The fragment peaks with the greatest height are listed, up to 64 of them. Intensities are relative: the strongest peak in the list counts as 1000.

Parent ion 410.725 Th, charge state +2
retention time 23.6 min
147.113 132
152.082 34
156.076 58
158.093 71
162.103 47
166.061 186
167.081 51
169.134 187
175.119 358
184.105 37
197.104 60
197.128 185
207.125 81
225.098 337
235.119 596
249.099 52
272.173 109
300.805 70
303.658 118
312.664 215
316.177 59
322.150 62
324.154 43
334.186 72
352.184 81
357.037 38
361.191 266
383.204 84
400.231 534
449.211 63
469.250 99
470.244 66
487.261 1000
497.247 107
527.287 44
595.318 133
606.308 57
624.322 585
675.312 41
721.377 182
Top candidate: VPHSPQR (confidence 99%)
Monoisotopic mass: 819.4351 Da
Bond coverage: 5 of 6
Source protein: 3-hydroxyanthranilate 3,4-dioxygenase (Haao, P46953)
Position in protein: 89-95
Measured neutral mass: 819.435 Da
Order not shown by the fragments: P5-Q6
Fragment annotation: y1 (175.12) | y3 (400.23) | y4 (487.26) | y5 (624.32) | y5++ (312.66) | y6 (721.38) | y6++ (361.19) | b2 (197.13) | b3 (334.19) | y1-NH3 (158.09) | y3-NH3 (383.20) | y4-H2O (469.25) | y5-H2O (606.31) | y5-H2O++ (303.66) | y6-H2O++ (352.18) | b3-H2O (316.18) | a2 (169.13) | int HS-CO (197.10) | int PH-CO (207.13) | int HS (225.10) | int PH (235.12) | int PHS (322.15)

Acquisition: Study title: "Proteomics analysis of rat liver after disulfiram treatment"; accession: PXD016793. The sample comes from Rattus norvegicus. Sample conditions: strain: Sprague-Dawley; material: liver; treatment: disulfiram; dose: 100 mg/kg body weight; medium: standard diet; time: 12 weeks. Cleaved with trypsin. Recorded with HCD fragmentation (instrument: Q Exactive).